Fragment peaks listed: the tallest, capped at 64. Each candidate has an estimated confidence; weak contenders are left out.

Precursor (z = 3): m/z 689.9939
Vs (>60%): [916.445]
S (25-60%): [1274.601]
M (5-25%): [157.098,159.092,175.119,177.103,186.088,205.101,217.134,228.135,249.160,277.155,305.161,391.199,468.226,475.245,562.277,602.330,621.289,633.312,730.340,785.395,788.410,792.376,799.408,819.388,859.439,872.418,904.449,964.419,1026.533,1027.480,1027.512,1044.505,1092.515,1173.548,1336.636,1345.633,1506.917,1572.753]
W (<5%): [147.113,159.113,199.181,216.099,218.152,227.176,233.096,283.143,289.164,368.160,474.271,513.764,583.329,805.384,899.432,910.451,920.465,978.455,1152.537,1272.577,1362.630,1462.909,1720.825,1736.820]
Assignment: GAGFYLNATEQPWASHYR (0.99)
PTMs: none | Formula: C95H130N26O27 | Theoretical neutral mass: 2066.9599 Da | Matched intensity: 56% | Cleavages seen: 13 of 17 | Residues the ladder does not order: G1-G3, F4-Y5, H16-Y17
Identified fragments: 916.45 y7 | 1274.60 y10 | 1044.51 y8 | 633.31 y5 | 562.28 y4 | 1173.55 y9 | 819.39 y6 | 175.12 y1 | 186.09 b3 | 730.34 y12^2+ | 228.14 int LN | 1027.48 y8-NH3 | 1572.75 y13 | 159.09 imm. W | 249.16 int YL-CO | 475.25 y3 | 1345.63 y11 | 277.16 int YL | 391.20 int YLN | 1152.54 b11 | 368.16 int GFY

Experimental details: Species of origin: Enterobacter cloacae. Digestion protease: trypsin. MS instrument: Q Exactive Plus. Charge deconvolution was applied to those fragments whose charge was readable.